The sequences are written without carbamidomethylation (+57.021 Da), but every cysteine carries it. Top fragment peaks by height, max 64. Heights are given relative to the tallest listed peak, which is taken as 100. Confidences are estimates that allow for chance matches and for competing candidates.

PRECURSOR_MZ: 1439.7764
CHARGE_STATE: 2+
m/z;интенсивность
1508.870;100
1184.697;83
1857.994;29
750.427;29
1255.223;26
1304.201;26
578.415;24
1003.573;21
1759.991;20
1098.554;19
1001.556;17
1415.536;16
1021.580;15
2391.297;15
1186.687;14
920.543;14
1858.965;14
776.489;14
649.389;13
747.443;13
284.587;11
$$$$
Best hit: AVTPPMPLLTPAT[Phospho]PGGLPPAAAVAAAAATAK[Label:2H(4)] (60%)
Precursor neutral mass: 2877.538 Da
Interpreted peaks: 1508.870 (y18), 1184.697 (y14), 1857.994 (y21), 1255.223 (y28-H3PO4(2+)), 1304.201 (y28(2+)), 1003.573 (b10-H2O), 1759.991 (y21-H3PO4), 1021.580 (b10), 920.543 (b9), 649.389 (y15(2+))

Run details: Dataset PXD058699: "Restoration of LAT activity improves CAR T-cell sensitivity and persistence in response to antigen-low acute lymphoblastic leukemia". The sample originates from Homo sapiens. Proteolytic enzyme: trypsin. Instrument of acquisition: Q Exactive HF-X. Fragments with a clear isotope pattern were recalculated as singly charged ions.